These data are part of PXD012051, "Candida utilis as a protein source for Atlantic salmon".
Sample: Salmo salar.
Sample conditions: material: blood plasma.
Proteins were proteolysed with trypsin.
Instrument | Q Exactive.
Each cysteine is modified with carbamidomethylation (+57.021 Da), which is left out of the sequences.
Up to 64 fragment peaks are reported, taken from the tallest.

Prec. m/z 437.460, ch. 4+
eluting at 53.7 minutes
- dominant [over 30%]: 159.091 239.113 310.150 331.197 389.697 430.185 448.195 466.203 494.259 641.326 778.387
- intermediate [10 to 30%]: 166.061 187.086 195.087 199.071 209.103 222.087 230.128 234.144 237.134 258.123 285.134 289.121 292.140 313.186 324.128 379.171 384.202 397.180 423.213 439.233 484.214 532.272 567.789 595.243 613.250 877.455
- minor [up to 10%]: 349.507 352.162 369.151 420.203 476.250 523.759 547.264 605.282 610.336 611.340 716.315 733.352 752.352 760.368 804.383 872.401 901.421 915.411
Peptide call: THASSEAWVHFYPSK
P(correct): 0.99
Other possibilities: none
Modifications: none
Monoisotopic mass: 1745.8162 Da
Intensity explained: 79%
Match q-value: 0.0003
Precursor neutral mass: 1745.811 Da
Fragment assignments:
* 239.113 = b2
* 331.197 = y3
* 310.150 = b3
* 448.195 = internal HFY
* 159.091 = imm(W)
* 389.697 = y6^2
* 494.259 = y4
* 641.326 = y5
* 778.387 = y6
* 466.203 = b5-H2O
* 258.123 = internal AW
* 285.134 = internal HF
* 234.144 = y2
* 237.134 = internal VH
* 384.202 = internal VHF
* 379.171 = b4-H2O
* 439.233 = y7^2
* 397.180 = b4
* 230.128 = internal AW-CO
* 484.214 = b5
* 877.455 = y7
* 423.213 = internal WVH
* 595.243 = b6-H2O
* 532.272 = y8^2
* 313.186 = y3-H2O
* 209.103 = internal HA
* 567.789 = y9^2
* 292.140 = b3-H2O
* 547.264 = internal VHFY
* 523.759 = y8-NH3^2
* 476.250 = y4-H2O
* 760.368 = y6-H2O